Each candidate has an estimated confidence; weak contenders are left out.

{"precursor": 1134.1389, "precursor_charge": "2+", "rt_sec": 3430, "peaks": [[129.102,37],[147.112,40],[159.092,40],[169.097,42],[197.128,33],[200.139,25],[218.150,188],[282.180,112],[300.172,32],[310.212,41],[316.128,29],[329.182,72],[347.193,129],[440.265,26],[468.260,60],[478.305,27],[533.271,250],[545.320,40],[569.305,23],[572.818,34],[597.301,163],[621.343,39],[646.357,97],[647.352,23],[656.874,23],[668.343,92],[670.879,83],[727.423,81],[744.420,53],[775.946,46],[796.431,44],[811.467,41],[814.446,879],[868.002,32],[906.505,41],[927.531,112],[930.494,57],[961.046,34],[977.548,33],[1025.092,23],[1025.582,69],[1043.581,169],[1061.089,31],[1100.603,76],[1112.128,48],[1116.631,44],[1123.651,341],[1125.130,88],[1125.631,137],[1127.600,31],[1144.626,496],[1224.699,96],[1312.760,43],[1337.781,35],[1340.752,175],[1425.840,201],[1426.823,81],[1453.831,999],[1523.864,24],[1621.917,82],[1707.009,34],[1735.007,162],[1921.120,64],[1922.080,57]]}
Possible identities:
  AFIGRAQWLTPVIPALWEAK [secure, 99%]
Elemental formula: C110H167N27O25 | Monoisotopic mass: 2266.2626 Da | Bond coverage: 15 of 19 | Measured neutral mass: 2266.263 Da | Order not shown by the fragments: A1-F2, I3-R5, A6-Q7
Explained peaks:
129.102 y1-H2O
147.112 y1
159.092 Imm-W
169.097 int(PA)
197.128 int(PV)
200.139 y2-H2O
218.150 y2
282.180 int(IPA)
300.172 int(WL)
310.212 int(PVI)
316.128 int(WE)
329.182 y3-H2O
347.193 y3
468.260 int(PALW)
478.305 int(PVIPA)
533.271 y4
545.320 b5
572.818 b10^2
597.301 int(PALWE)
621.343 b11^2
646.357 y5
668.343 int(PALWEA)
670.879 b12^2
727.423 b13^2
744.420 b7
775.946 b14^2
796.431 y7-H2O
811.467 b15^2
814.446 y7
868.002 b16^2
927.531 y8
930.494 b8
961.046 b17^2
1025.092 y18^2
1043.581 b9
1061.089 b19^2
1116.631 a10
1123.651 y10
1125.130 prec-H2O^2
1125.631 prec-NH3^2
1127.600 b10-NH3
1144.626 b10
1224.699 y11
1312.760 a12
1337.781 y12
1340.752 b12
1425.840 a13
1453.831 b13
1523.864 y13
1621.917 b15
1707.009 a16
1735.007 b16

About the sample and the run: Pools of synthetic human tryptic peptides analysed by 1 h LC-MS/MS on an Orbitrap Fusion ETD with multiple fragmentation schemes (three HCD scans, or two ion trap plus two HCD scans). Sample details: run type: standard. The experiment used HCD for fragmentation. Origin: chemical peptide synthesis.